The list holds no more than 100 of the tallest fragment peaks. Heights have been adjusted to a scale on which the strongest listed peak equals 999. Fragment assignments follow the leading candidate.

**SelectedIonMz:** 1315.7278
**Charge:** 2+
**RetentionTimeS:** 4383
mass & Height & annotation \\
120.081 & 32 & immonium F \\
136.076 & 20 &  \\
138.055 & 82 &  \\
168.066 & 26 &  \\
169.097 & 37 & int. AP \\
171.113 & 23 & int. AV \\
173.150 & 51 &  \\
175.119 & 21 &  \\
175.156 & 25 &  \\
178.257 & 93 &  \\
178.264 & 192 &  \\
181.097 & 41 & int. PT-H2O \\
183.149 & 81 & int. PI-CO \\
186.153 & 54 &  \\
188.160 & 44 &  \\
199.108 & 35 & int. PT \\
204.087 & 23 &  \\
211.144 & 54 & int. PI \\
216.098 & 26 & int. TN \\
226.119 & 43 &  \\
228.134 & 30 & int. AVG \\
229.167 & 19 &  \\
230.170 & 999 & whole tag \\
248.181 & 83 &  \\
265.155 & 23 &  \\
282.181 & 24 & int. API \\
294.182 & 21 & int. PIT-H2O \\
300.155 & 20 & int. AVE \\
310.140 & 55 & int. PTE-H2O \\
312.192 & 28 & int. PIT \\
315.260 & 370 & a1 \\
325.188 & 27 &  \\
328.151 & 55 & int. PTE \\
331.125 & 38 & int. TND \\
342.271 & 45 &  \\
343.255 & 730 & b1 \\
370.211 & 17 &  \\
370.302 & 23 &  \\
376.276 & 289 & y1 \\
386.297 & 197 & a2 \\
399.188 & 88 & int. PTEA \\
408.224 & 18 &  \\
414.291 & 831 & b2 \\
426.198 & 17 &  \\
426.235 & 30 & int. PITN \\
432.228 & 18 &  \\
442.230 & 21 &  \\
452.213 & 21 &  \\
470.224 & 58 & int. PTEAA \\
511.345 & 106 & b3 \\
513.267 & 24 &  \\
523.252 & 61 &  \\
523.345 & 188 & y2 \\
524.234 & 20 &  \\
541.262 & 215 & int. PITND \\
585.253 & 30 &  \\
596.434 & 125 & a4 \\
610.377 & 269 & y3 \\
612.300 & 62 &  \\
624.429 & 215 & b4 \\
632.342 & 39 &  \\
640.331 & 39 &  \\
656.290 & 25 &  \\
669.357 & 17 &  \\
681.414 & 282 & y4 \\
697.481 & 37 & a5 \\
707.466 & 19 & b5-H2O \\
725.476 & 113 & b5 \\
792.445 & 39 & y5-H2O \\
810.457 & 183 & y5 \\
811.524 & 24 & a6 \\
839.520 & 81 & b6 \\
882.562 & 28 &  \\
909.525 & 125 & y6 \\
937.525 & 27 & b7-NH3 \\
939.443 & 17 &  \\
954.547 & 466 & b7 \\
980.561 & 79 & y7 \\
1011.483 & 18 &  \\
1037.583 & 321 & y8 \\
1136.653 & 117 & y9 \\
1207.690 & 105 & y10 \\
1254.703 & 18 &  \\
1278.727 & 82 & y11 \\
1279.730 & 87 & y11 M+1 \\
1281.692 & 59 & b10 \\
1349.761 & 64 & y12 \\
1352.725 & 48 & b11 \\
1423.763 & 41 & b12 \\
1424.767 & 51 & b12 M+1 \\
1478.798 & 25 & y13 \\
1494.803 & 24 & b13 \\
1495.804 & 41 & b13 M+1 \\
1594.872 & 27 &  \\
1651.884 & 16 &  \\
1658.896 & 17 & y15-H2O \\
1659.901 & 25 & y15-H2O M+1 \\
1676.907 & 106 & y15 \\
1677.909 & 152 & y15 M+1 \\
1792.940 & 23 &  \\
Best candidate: [TMT6plex]-LAPITNDPTEAAAVGAVEASFK[TMT6plex] (0.99)
Modifications: a TMT 6/10/11-plex tag on the N-terminus and a TMT 6/10/11-plex tag on K22
Chemical formula: C112[13C]8H194N26[15N]2O37
Theoretical neutral mass: 2629.4369 Da
Mass error: +1.6 ppm
Matched intensity: 85%
Precursor neutral mass: 2629.441 Da
Order not fixed by the main ion series: P8-T9

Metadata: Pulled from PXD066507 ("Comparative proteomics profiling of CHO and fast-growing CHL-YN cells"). Source organism: Cricetulus griseus. Sample conditions: tmt channels: CHO-K1-IgG cells, CHL-YN-IgG cells, lung tissue (triplicates); fraction: 12. The digesting enzyme was trypsin. The instrument in this experiment was Orbitrap Fusion Lumos; ions were fragmented by HCD.